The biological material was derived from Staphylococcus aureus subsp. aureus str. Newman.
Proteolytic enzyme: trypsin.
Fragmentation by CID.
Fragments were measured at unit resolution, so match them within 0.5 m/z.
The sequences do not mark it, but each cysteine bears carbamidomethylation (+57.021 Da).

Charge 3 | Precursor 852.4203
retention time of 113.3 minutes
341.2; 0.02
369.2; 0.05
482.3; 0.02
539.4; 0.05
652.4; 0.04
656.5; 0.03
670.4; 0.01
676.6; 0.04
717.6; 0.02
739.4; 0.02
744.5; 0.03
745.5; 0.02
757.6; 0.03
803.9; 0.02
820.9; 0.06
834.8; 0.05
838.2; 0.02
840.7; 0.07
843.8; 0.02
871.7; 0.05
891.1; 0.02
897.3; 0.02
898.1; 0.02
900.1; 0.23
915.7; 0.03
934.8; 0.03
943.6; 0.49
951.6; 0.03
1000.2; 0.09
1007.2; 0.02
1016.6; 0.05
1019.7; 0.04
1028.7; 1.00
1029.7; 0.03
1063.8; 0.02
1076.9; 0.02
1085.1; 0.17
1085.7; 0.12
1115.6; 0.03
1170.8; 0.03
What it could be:
  ESGLLGLSGTSSDLR(+10)DLSEEAESGK(+8) 90%
Mods: a heavy SILAC label on R15 and a heavy SILAC label on K25
Formula: C91[13C]12H173N23[15N]6O45
Calculated mass: 2554.2365 Da
Mass error: +1.0 ppm
Share of listed intensity explained: 73%
Bond coverage: 7 of 24
Protein's organism: Staphylococcus aureus
Measured neutral mass: 2554.239 Da
Residues the ladder does not order: E1-L4, S8-G9, S11-D13, L14-K25
Fragment ions: 1028.7 y20^2+; 943.6 y18^2+; 900.1 y17^2+ or b18^2+; 1085.1 y21^2+; 1000.2 y19^2+; 820.9 y15^2+; 871.7 y16^2+; 539.4 b6-18; 676.6 y12^2+; 1019.7 y20-18^2+; 652.4 b7-18; 915.7 b10